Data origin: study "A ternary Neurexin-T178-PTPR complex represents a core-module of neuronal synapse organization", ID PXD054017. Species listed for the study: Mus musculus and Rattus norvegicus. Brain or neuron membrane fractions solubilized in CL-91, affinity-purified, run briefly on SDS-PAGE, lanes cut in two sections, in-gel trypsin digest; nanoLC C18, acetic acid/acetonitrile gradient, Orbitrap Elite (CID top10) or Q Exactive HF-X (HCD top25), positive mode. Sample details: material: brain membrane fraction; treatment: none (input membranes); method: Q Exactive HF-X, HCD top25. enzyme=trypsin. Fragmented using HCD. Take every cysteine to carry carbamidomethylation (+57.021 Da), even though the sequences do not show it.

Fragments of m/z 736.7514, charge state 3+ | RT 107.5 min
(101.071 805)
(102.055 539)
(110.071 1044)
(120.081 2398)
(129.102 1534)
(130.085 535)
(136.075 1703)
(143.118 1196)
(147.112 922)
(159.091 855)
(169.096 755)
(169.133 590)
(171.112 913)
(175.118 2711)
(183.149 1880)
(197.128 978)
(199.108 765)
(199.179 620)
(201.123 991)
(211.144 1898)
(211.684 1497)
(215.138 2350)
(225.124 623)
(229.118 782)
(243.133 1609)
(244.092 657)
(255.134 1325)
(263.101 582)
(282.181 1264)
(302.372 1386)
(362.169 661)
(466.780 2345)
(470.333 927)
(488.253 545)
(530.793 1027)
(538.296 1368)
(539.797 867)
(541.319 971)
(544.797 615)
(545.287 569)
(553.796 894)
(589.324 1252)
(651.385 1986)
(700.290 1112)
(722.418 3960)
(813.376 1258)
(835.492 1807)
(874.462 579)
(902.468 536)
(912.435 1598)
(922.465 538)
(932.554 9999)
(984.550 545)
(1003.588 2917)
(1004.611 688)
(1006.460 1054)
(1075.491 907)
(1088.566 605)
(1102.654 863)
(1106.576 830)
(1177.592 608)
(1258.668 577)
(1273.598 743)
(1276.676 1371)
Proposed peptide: ELIDHKADLAVAPLAITYVR, probability 0.99
Modifications: none | Monoisotopic mass: 2207.2314 Da | Precursor error: +0.4 ppm | Observed mass: 2207.232 Da | Residues the ladder does not order: E1-L2, I3-D8, L9-A10, T17-V19
Assigned peaks: {"a1": 102.055, "imm. H": 110.071, "imm. Y": 136.075, "internal-AV-CO": 143.118, "internal-AP": 169.096, "internal-AV": 171.112, "y1": 175.118, "internal-PL-CO": 183.149, "internal-PL": 211.144, "a2": 215.138, "b2-H2O": 225.124, "internal-ID": 229.118, "b2": 243.133, "internal-APL": 282.181, "y8^2": 466.780, "y4": 538.296, "b10-H2O^2": 544.797, "b10-NH3^2": 545.287, "b10^2": 553.796, "y5": 651.385, "y6": 722.418, "y7": 835.492, "b8": 922.465, "y8": 932.554, "y9": 1003.588, "b10-H2O": 1088.566, "y10": 1102.654, "b10": 1106.576, "b12-H2O": 1258.668, "b12": 1276.676}
Looks chimeric with: LSPTYVLYMACR/2 at m/z 737.37, with b2 201.123, y5 700.290, y6 813.376, y7 912.435, y8 1075.491, y10 1273.598